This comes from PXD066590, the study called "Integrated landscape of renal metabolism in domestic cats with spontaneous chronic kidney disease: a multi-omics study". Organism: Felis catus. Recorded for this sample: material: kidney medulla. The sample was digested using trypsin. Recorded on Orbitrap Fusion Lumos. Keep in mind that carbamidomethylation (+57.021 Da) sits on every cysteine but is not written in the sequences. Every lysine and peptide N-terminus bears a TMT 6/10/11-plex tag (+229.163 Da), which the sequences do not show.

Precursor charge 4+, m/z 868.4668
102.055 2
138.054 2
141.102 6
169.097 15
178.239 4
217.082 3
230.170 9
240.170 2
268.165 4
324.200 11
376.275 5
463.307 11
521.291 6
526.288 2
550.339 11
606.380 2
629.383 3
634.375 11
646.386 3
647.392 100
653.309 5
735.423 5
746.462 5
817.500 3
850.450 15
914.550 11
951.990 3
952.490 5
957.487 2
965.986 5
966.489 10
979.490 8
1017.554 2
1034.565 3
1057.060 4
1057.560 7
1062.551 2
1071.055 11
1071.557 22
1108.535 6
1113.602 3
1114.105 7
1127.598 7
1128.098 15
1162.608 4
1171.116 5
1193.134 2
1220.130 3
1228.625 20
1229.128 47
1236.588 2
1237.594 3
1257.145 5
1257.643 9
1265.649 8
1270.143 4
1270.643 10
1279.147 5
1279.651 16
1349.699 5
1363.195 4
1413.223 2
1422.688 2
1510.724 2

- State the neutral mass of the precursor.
  3469.838 Da. Working: subtract the proton mass 1.00728 from the m/z, then multiply by 4.

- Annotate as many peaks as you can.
  y4 647.39, b21 2+ iso1 1229.13, b18 2+ iso1 1071.56, b21 2+ 1228.63, int. PA 169.10, b6 850.45, b19 2+ iso1 1128.10, b18 2+ 1071.06, y3 550.34, y2 463.31, y7 914.55, b4 634.38, y4 2+ 324.20, b22-NH3 2+ 1270.64, b16 2+ iso1 966.49, intact tag 230.17, b7 979.49, b19 2+ 1127.60, b8 1108.54, b3 521.29, int. PA-CO 141.10, y5 746.46, b5 735.42, b22 2+ 1279.15, b16 2+ 965.99, y1 376.28, b20 2+ 1171.12, b24 2+ 1363.20, int. PAV 268.17, b22-H2O 2+ 1270.14, b20-NH3 2+ 1162.61, y9-NH3 1113.60, int. TD 217.08, y4-H2O 629.38, y6 817.50, b9 iso1 1237.59, b11 1422.69, Imm-E 102.06, b9 1236.59, b18-NH3 2+ 1062.55, a4 606.38, int. PLLSD 526.29

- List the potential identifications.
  {"GSFITDEEQSVSPRPAPLLSDTPAVPSSK": 0.99}

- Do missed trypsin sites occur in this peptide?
  None.